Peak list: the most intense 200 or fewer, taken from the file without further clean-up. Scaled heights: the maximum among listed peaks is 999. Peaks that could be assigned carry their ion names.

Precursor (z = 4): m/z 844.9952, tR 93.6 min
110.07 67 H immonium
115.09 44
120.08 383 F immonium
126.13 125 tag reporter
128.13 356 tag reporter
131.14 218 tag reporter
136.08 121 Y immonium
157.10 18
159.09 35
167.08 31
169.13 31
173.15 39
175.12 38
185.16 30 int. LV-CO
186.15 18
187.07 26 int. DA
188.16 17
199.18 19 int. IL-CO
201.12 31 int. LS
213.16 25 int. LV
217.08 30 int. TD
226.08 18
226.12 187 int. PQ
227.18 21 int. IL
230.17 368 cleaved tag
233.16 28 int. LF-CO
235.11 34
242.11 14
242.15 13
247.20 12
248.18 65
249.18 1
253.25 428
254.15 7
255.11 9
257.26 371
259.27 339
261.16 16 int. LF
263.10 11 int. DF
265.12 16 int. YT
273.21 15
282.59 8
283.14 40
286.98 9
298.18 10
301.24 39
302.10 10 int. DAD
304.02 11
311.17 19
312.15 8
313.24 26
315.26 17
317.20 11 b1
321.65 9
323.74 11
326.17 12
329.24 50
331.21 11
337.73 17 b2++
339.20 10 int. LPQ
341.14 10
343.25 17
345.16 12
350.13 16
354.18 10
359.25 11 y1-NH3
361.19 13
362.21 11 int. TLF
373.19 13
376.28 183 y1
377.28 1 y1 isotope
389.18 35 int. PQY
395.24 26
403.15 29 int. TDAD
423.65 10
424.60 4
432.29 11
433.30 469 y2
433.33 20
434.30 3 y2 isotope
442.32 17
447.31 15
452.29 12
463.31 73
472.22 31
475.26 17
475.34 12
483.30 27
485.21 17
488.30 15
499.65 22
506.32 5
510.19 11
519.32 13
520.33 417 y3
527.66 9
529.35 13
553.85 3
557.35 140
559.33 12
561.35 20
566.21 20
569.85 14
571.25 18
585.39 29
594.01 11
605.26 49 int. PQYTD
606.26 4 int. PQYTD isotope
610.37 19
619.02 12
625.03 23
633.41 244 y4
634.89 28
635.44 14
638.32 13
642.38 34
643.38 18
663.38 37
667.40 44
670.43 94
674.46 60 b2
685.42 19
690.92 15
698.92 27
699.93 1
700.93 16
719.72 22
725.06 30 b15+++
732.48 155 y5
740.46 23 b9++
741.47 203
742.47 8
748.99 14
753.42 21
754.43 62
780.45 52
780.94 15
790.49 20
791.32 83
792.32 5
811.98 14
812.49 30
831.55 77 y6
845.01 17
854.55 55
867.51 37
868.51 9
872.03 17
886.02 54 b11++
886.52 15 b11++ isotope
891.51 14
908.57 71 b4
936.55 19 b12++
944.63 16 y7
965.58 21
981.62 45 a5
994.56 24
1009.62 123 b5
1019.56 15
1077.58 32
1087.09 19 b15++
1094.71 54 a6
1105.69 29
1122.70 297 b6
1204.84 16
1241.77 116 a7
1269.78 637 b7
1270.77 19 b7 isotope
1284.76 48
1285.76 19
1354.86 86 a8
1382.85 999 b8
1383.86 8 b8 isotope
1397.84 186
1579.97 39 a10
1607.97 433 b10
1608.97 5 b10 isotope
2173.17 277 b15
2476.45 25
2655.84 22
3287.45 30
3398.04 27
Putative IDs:
* [TMT6plex]-SK[TMT6plex]PHTLFLPQYTDADFILVVLSGK[TMT6plex] | 50%
* [TMT6plex]-SK[TMT6plex]PHTIFLPQYTDADFILVVLSGK[TMT6plex] | 50%
Leucine and isoleucine cannot be told apart here.
Observed mass: 3375.952 Da

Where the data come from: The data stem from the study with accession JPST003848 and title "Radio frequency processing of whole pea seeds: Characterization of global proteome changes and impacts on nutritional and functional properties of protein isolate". The specimen is from Lathyrus oleraceus subsp. oleraceus. Proteolysis: trypsin. Analysis was carried out on Q Exactive.